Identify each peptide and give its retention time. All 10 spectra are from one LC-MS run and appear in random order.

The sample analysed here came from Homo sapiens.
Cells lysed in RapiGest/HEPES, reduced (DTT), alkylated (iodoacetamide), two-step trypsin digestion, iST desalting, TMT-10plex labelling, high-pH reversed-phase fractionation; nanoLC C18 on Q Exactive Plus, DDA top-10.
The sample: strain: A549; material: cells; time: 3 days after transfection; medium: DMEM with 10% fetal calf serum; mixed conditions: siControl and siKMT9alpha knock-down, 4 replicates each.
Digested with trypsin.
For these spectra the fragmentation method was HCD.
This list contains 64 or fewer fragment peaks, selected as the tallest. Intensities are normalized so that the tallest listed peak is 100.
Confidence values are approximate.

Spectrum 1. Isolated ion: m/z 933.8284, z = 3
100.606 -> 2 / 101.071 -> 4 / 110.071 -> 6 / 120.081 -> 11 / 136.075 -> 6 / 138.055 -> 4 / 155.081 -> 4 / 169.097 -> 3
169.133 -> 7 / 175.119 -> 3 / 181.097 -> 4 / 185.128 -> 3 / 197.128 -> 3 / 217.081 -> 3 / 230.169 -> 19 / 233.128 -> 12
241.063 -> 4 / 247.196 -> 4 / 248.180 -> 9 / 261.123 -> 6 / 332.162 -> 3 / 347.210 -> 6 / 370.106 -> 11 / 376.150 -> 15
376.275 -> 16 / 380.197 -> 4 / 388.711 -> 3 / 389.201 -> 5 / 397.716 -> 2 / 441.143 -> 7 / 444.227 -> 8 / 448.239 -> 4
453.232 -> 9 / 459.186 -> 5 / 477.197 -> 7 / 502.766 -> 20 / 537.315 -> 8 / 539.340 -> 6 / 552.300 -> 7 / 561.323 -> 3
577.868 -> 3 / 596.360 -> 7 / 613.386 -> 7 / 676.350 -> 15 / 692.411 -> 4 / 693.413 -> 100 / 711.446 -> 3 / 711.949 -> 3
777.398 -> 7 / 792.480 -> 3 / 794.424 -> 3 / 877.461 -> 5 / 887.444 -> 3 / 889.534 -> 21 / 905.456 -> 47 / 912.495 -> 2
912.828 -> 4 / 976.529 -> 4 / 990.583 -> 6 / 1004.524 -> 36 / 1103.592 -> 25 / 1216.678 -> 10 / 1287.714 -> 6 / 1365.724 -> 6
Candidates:
1. (tmt)-W(diox)LDTQVVLAM(ox)PYDTPVPGYK(tmt) (confidence 90%)
Fragment matches:
ion	m/z
y1	376.275
y2	539.340
y3	596.360
y4	693.413
y4++	347.210
y5	792.480
y6	889.534
y7	990.583
y10	1365.724
b1	448.239
b2	561.323
b3	676.350
b4	777.398
b5	905.456
b6	1004.524
b7	1103.592
b8	1216.678
b9	1287.714
b5-H2O	887.444
a5	877.461
a6	976.529
prec-CH4SO+++	912.495
internal-PG	155.081
internal-PV-CO	169.133
internal-LA	185.128
internal-PV	197.128
internal-DT	217.081
internal-PY-CO	233.128
internal-PY	261.123
internal-LAM(ox)	332.162
internal-PYD	376.150
internal-PYDT	477.197
Q immonium	101.071
Y immonium	136.075
intact tag	230.169
prec-CH4SO+++ M+1	912.828
RT: 66.2 min

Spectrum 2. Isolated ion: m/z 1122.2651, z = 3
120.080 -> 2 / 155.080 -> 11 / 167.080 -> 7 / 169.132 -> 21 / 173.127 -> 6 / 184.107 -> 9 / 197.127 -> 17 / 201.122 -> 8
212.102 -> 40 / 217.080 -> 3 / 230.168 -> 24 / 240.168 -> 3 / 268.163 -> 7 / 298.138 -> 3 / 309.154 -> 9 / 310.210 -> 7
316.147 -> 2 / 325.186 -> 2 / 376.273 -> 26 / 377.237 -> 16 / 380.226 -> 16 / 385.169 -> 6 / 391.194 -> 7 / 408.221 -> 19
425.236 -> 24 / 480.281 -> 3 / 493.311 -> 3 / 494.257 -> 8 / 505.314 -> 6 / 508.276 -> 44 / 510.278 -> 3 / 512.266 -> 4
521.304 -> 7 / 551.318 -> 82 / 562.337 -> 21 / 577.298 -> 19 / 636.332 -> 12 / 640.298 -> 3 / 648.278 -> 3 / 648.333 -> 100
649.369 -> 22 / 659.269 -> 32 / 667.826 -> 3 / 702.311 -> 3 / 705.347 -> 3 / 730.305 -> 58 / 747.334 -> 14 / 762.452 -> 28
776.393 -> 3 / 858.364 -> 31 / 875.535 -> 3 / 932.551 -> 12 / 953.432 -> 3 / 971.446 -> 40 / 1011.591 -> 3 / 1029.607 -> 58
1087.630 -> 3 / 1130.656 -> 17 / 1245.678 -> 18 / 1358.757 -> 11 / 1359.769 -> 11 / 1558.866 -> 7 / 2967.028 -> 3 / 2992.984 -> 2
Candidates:
1. (tmt)-FMC(triox)AQLPNPVLDSISIIDTPGILSGEK(tmt) (confidence 90%)
Fragment matches:
ion	m/z
y1	376.273
y2	505.314
y3	562.337
y4	649.369
y4++	325.186
y5	762.452
y6	875.535
y7	932.551
y8	1029.607
y9	1130.656
y10	1245.678
y11	1358.757
y13	1558.866
b1	377.237
b2	508.276
b3	659.269
b4	730.305
b5	858.364
b6	971.446
y8-H2O	1011.591
b6-H2O	953.432
a2	480.281
a4	702.311
internal-PG	155.080
internal-PV-CO	169.132
internal-SI-CO	173.127
internal-PN-CO	184.107
internal-PV	197.127
internal-SI	201.122
internal-PN	212.102
internal-DT	217.080
internal-PGI	268.163
internal-LDS-H2O	298.138
internal-PNP	309.154
internal-PVL	310.210
internal-LDS	316.147
internal-PNPV	408.221
internal-PVLD	425.236
internal-PVLDS	512.266
internal-PNPVL	521.304
internal-PNPVLD	636.332
F immonium	120.080
intact tag	230.168
y11 M+1	1359.769
RT: 73.9 min

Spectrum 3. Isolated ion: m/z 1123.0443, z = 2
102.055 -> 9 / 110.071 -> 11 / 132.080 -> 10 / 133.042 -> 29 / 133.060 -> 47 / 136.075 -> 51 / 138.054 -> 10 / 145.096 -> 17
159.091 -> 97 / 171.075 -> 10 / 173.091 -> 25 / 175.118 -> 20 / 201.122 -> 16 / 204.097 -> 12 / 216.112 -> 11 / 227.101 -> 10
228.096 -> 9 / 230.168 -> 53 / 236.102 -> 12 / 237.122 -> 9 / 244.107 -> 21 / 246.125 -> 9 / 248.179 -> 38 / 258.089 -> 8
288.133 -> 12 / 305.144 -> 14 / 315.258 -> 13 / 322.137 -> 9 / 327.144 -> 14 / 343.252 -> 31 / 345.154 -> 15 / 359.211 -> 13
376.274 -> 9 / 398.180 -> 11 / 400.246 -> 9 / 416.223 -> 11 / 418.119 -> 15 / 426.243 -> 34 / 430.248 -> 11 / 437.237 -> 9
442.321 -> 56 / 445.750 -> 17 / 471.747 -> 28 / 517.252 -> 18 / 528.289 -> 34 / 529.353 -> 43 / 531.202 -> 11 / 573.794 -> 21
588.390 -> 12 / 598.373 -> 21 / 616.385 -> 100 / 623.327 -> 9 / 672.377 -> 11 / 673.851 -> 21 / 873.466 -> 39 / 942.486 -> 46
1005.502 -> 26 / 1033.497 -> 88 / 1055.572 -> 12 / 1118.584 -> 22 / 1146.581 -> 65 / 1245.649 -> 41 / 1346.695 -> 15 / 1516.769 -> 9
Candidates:
1. (tmt)-LVSSPC(cam)C(cam)IVTSTYGWTAN (confidence 99%)
Fragment matches:
ion	m/z
y1	133.060
y2	204.097
y3	305.144
b1	343.252
b2	442.321
b3	529.353
b4	616.385
b6	873.466
b7	1033.497
b8	1146.581
b9	1245.649
b10	1346.695
b4-H2O	598.373
b12-H2O	1516.769
a1	315.258
a4	588.390
a7	1005.502
a8	1118.584
internal-TA-CO	145.096
internal-TA	173.091
internal-VT	201.122
internal-GW-CO	216.112
internal-GW	244.107
internal-PC(cam)	258.089
internal-WT	288.133
internal-TYG	322.137
internal-GWT-H2O	327.144
internal-GWT	345.154
internal-PC(cam)C(cam)	418.119
internal-PC(cam)C(cam)I	531.202
C(cam) immonium	133.042
Y immonium	136.075
W immonium	159.091
intact tag	230.168
RT: 67.1 min

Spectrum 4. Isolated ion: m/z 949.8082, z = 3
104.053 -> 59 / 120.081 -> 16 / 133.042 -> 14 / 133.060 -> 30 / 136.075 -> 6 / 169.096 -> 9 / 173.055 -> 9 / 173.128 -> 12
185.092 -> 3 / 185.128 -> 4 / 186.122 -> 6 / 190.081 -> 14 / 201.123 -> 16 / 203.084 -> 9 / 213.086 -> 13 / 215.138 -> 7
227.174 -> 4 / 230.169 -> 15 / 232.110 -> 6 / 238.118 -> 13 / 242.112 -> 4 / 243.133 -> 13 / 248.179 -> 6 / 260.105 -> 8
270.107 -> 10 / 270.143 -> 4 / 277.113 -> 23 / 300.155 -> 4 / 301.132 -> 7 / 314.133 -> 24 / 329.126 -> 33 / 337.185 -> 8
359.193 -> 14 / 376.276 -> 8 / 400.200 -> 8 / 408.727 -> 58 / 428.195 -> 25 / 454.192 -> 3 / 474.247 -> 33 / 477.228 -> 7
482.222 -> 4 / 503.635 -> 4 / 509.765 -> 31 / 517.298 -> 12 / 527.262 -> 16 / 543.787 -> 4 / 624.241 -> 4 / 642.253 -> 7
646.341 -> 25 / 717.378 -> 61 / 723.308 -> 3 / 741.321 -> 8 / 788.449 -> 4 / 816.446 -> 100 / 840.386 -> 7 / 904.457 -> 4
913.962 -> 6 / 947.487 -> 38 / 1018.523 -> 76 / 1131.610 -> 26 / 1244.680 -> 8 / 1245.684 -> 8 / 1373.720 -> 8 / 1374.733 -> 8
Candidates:
1. (tmt)-MGVEAVMALLEGTPDTPAC(cam)VVSLSGN (confidence 99%)
Fragment matches:
ion	m/z
y1	133.060
y2	190.081
y3	277.113
y5	477.228
b3	517.298
b4	646.341
b5	717.378
b6	816.446
b7	947.487
b8	1018.523
b9	1131.610
b10	1244.680
y2-NH3	173.055
a6	788.449
internal-PA	169.096
internal-SL-CO	173.128
internal-PD-CO	185.092
internal-AL	185.128
internal-SL	201.123
internal-MA	203.084
internal-PD	213.086
internal-LE-CO	215.138
internal-LL	227.174
internal-C(cam)V-CO	232.110
internal-LE	243.133
internal-C(cam)V	260.105
internal-TPA	270.143
internal-VEA	300.155
internal-TPD	314.133
internal-PAC(cam)	329.126
internal-PAC(cam)V	428.195
internal-PDTPA	482.222
internal-PAC(cam)VV	527.262
internal-PDTPAC(cam)	642.253
M immonium	104.053
C(cam) immonium	133.042
intact tag	230.169
b10 M+1	1245.684
RT: 73.5 min

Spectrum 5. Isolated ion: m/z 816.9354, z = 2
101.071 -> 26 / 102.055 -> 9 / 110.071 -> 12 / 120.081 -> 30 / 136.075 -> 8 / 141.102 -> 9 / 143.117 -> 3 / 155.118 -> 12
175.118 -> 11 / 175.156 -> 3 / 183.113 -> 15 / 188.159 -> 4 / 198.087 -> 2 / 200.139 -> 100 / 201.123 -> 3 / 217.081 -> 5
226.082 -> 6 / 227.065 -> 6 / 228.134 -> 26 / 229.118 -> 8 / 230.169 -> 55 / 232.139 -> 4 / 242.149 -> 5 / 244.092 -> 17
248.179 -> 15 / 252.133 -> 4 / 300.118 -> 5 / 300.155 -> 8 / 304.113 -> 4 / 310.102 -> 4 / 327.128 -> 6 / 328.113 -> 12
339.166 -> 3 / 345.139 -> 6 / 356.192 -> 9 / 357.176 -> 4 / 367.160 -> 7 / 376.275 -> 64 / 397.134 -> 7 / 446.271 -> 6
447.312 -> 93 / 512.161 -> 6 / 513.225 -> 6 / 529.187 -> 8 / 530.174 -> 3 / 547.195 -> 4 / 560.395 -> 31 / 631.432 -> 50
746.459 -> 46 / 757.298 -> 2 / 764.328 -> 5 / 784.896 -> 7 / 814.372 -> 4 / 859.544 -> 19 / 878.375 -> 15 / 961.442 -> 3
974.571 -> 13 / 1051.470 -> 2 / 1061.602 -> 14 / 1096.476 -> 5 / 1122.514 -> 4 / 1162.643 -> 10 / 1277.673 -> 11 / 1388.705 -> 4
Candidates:
1. NIQDTSDLDAIAK(tmt) (confidence 99%)
Fragment matches:
ion	m/z
y1	376.275
y2	447.312
y3	560.395
y4	631.432
y5	746.459
y6	859.544
y7	974.571
y8	1061.602
y9	1162.643
y10	1277.673
b2	228.134
b3	356.192
y11-NH3	1388.705
b3-NH3	339.166
b7-NH3	757.298
a2	200.139
internal-DL-CO	201.123
internal-DT	217.081
internal-DL	229.118
internal-IQ	242.149
internal-QD	244.092
internal-LDA	300.155
internal-DTS	304.113
internal-QDT-H2O	327.128
internal-QDT	345.139
internal-IQD	357.176
Q immonium	101.071
intact tag	230.169
RT: 42.3 min

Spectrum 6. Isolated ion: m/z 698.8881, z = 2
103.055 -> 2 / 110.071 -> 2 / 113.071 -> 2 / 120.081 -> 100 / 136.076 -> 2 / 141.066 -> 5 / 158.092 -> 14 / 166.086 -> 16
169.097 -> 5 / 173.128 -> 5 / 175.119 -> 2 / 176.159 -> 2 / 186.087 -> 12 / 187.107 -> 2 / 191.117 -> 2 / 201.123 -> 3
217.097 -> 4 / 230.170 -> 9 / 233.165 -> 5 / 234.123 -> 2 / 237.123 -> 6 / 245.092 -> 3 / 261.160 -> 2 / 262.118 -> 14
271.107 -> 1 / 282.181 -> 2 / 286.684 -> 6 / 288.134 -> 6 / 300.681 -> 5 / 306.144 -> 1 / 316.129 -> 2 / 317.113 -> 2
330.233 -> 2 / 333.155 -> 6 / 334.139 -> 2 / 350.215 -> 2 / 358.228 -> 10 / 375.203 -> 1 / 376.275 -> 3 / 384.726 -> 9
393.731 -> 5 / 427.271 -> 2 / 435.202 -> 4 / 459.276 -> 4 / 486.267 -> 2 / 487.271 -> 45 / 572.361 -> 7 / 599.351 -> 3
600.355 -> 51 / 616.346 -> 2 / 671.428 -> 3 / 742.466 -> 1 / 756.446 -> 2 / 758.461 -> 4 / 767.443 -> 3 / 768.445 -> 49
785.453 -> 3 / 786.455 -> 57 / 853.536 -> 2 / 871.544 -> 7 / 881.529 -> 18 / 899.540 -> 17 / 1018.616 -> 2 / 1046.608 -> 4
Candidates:
1. (tmt)-QEIVSLFNAF (confidence 99%)
Fragment matches:
ion	m/z
y1	166.086
y2	237.123
b1	358.228
b2	487.271
b3	600.355
b5	786.455
b6	899.540
b7	1046.608
y3-H2O	333.155
y3-NH3	334.139
b5-H2O	768.445
b6-H2O	881.529
a1	330.233
a2	459.276
a3	572.361
a5	758.461
a6	871.544
a7	1018.616
internal-NA-CO	158.092
internal-VS-H2O	169.097
internal-SL-CO	173.128
internal-NA	186.087
internal-VS	187.107
internal-SL	201.123
internal-LF-CO	233.165
internal-FN-CO	234.123
internal-LF	261.160
internal-FN	262.118
internal-LFN	375.203
F immonium	120.081
intact tag	230.170
RT: 71.0 min

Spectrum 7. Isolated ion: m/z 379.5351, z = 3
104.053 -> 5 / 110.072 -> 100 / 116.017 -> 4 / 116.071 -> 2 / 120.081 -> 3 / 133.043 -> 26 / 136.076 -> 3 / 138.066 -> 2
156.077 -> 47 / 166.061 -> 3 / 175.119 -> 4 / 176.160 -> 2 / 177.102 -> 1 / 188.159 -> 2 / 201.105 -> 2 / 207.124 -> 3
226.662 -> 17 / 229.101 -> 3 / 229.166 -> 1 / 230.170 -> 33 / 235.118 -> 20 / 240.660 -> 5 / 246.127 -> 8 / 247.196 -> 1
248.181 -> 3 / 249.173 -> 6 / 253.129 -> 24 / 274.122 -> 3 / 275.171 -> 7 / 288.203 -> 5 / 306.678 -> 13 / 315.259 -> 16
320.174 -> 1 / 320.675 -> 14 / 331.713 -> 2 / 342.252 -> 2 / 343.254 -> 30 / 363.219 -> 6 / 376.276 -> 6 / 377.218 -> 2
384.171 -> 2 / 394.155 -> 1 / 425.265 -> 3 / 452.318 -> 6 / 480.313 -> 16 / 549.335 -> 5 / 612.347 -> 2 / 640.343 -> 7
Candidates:
1. (tmt)-LHC(cam)IMPH (confidence 95%)
Fragment matches:
ion	m/z
y1	156.077
y2	253.129
y3	384.171
b1	343.254
b2	480.313
b2++	240.660
b3	640.343
b3++	320.675
b4++	377.218
y1-H2O	138.066
y2-H2O	235.118
a1	315.259
a2	452.318
a3	612.347
internal-MP-CO	201.105
internal-MP	229.101
internal-C(cam)I-CO	246.127
internal-C(cam)I	274.122
M immonium	104.053
H immonium	110.072
C(cam) immonium	133.043
intact tag	230.170
RT: 29.7 min

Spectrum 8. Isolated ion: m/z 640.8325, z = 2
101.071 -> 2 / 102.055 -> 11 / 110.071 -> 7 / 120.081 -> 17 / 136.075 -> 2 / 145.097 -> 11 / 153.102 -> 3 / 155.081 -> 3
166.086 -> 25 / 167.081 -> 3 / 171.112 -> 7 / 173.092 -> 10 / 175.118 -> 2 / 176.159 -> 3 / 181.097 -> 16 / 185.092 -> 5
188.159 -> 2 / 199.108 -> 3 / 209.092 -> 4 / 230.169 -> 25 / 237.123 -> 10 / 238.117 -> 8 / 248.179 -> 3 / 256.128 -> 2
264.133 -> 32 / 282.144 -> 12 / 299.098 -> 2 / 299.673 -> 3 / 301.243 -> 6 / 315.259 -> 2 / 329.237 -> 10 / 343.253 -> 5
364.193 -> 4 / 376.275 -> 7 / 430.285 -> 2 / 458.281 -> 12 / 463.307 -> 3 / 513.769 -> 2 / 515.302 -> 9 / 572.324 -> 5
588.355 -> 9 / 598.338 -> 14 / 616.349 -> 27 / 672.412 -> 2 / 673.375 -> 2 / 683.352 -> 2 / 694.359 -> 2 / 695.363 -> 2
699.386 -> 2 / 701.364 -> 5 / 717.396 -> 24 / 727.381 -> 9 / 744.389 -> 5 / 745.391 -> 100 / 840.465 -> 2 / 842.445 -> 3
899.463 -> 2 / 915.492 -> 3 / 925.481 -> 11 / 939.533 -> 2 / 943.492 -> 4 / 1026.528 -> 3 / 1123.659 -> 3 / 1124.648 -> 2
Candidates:
1. (tmt)-VEGTEPTTAF (confidence 99%)
Fragment matches:
ion	m/z
y1	166.086
y2	237.123
b1	329.237
b2	458.281
b3	515.302
b4	616.349
b5	745.391
b6	842.445
b7	943.492
b4-H2O	598.338
b5-H2O	727.381
b7-H2O	925.481
b8-H2O	1026.528
a1	301.243
a2	430.285
a4	588.355
a5	717.396
a7	915.492
internal-TA-CO	145.097
internal-TA-H2O	155.081
internal-PT-CO	171.112
internal-TA	173.092
internal-PT-H2O	181.097
internal-PT	199.108
E immonium	102.055
F immonium	120.081
intact tag	230.169
RT: 46.4 min

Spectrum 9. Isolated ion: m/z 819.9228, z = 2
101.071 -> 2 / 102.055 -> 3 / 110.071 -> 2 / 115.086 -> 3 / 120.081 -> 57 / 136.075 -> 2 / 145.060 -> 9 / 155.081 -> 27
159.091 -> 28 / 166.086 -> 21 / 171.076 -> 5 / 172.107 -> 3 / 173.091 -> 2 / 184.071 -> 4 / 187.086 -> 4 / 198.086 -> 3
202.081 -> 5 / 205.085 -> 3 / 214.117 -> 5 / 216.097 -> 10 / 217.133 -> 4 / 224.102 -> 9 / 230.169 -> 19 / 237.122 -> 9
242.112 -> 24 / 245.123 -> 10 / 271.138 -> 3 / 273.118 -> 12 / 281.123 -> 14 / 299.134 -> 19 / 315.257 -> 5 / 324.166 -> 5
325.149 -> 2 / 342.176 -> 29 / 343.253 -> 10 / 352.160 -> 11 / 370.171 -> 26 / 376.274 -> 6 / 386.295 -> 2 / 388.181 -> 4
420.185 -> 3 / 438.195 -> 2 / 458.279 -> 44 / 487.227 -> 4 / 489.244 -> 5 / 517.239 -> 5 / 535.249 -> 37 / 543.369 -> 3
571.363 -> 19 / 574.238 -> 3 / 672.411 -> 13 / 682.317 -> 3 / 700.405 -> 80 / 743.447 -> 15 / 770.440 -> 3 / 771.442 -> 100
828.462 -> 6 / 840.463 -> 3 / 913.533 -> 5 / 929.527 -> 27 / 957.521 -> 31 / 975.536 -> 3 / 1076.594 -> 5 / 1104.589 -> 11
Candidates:
1. (tmt)-LDLEAWFPGSGAF (confidence 99%)
Fragment matches:
ion	m/z
y1	166.086
y2	237.122
y5	438.195
y6	535.249
y7	682.317
b1	343.253
b2	458.279
b3	571.363
b4	700.405
b5	771.442
b6	957.521
b7	1104.589
y5-H2O	420.185
y6-H2O	517.239
a1	315.257
a3	543.369
a4	672.411
a5	743.447
a6	929.527
a7	1076.594
internal-GS	145.060
internal-PG	155.081
internal-GSG-H2O	184.071
internal-SGA-H2O	198.086
internal-GSG	202.081
internal-SGA	216.097
internal-PGS-H2O	224.102
internal-PGS	242.112
internal-GSGA	273.118
internal-PGSG	299.134
internal-PGSGA	370.171
E immonium	102.055
F immonium	120.081
W immonium	159.091
intact tag	230.169
RT: 72.8 min

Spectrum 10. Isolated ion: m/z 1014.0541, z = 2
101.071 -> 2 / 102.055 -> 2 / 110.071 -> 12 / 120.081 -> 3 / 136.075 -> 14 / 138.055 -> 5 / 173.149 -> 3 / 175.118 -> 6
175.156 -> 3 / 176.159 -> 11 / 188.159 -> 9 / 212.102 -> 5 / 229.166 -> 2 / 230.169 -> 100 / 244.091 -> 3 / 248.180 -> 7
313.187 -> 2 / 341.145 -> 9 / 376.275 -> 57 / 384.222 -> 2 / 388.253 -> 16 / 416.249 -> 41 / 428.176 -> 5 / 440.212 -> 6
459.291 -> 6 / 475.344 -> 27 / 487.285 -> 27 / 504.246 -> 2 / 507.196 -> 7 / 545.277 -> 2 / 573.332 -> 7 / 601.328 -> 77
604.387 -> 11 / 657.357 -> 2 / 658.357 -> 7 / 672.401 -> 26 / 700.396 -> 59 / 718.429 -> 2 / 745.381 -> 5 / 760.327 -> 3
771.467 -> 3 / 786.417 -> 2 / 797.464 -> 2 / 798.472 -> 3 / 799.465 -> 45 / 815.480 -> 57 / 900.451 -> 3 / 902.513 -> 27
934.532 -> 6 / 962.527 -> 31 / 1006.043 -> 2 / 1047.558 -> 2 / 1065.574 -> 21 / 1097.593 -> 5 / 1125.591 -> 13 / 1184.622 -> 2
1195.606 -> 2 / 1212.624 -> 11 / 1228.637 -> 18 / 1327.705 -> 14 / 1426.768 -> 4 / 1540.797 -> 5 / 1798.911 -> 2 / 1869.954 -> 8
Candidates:
1. (tmt)-WANVVYYSPNEVK(tmt) (confidence 99%)
Fragment matches:
ion	m/z
y1	376.275
y2	475.344
y3	604.387
y4	718.429
y5	815.480
y6	902.513
y7	1065.574
y8	1228.637
y9	1327.705
y10	1426.768
b1	416.249
b2	487.285
b3	601.328
b4	700.396
b5	799.465
b6	962.527
b7	1125.591
b8	1212.624
y5-H2O	797.464
y7-H2O	1047.558
b8-NH3	1195.606
a1	388.253
a2	459.291
a3	573.332
a4	672.401
a5	771.467
a6	934.532
a7	1097.593
a8	1184.622
internal-PN	212.102
internal-NE	244.091
internal-NVV	313.187
internal-PNE	341.145
internal-ANVV	384.222
internal-SPNE	428.176
internal-PNEV	440.212
E immonium	102.055
Y immonium	136.075
intact tag	230.169
RT: 55.6 min